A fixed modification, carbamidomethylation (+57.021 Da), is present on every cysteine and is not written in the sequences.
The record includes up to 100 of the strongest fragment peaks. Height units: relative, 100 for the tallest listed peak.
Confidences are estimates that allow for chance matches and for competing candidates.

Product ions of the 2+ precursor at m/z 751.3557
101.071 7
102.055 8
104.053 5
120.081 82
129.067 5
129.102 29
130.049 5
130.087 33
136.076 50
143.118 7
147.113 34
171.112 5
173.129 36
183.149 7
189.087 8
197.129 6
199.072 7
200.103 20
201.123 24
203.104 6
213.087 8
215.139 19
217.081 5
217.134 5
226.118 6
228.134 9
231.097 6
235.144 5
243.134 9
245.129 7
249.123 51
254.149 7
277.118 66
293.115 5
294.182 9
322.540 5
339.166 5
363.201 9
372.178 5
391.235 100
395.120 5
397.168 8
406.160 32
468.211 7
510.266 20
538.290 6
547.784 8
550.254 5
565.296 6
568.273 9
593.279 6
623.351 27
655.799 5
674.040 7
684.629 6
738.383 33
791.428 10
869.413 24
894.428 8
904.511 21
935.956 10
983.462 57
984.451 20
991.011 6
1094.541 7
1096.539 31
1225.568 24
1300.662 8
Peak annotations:
363.201  y3 +RST
510.266  y4 +F
623.351  y5 +L
738.383  y6 +D
869.413  y7 +M
983.462  y8 +N
1096.539  y9 +L
1225.568  y10 +E
277.118  b2 +FE
406.160  b3 +E
102.055  y1-H2O
189.087  y2-H2O
249.123  a2
215.139  EL-CO internal
228.134  LN internal
243.134  EL internal
372.178  EEL internal
104.053  imm(M)
120.081  imm(F)
First choice: FEELNMDLFRST, 99%
Modifications: none
Formula: C66H100N16O22S
Monoisotopic mass: 1500.6919 Da
Precursor mass error: +3.3 ppm
Intensity explained: 45%
Bond coverage: 8 of 11
Protein: Endoplasmic reticulum chaperone BiP (HSPA5, P11021)
Protein positions: 327-338
Observed mass: 1500.697 Da
Order taken from the database: F1-E2, R10-T12

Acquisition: Sample organism: Homo sapiens. Experimental condition: material: colorectal tissue, microdissected cells (FFPE); clinical group: cancer. For these spectra the fragmentation method was HCD.